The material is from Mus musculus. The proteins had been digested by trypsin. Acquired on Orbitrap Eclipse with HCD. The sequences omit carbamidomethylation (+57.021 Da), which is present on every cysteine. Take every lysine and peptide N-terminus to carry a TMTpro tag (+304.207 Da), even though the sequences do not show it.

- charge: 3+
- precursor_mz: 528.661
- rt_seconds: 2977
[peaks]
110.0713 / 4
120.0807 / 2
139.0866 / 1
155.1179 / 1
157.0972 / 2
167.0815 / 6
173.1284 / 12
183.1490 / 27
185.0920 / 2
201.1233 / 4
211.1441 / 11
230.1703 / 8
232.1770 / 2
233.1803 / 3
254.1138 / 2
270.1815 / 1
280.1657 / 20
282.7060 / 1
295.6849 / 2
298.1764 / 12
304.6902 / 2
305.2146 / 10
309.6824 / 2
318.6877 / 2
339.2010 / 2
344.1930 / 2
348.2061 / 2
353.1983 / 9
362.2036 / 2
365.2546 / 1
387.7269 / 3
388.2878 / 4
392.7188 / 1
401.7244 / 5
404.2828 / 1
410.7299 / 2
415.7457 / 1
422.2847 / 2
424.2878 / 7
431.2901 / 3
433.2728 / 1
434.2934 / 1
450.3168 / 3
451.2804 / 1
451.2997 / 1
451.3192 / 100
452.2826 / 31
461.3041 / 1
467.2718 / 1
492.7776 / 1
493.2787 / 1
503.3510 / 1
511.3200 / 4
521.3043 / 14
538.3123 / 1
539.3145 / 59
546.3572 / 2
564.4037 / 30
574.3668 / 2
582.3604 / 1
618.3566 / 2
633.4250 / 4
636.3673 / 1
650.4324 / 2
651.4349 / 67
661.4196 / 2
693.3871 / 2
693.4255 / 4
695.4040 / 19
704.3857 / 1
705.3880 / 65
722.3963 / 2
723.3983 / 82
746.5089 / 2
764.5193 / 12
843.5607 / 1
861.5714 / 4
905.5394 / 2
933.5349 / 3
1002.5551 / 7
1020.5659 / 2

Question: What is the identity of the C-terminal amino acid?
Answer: K, lysine.

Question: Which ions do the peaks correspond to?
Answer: 120.0807 -> immonium F | 157.0972 -> SP-CO internal | 167.0815 -> SP-H2O internal | 173.1284 -> LS-CO internal | 183.1490 -> PL-CO internal | 185.0920 -> SP internal | 201.1233 -> LS internal | 211.1441 -> PL internal | 280.1657 -> SPL-H2O internal | 282.7060 -> y2^2 | 298.1764 -> SPL internal | 305.2146 -> whole tag | 422.2847 -> y5-H2O^2 | 424.2878 -> a1 | 431.2901 -> y5^2 | 434.2934 -> y1-NH3 | 451.3192 -> y1 | 452.2826 -> b1 | 511.3200 -> a2 | 521.3043 -> b2-H2O | 539.3145 -> b2 | 564.4037 -> y2 | 618.3566 -> b3-H2O | 633.4250 -> y3-H2O | 636.3673 -> b3 | 651.4349 -> y3 | 695.4040 -> a4 | 705.3880 -> b4-H2O | 723.3983 -> b4 | 746.5089 -> y4-H2O | 764.5193 -> y4 | 843.5607 -> y5-H2O | 861.5714 -> y5 | 905.5394 -> a6 | 933.5349 -> b6 | 1002.5551 -> b7-H2O | 1020.5659 -> b7

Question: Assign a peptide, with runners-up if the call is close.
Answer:
1. FSPSPLSIK | 99%

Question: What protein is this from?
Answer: [Pyruvate dehydrogenase (acetyl-transferring)] kinase isozyme 3, mitochondrial (Pdk3, Q922H2), residues 22 to 30.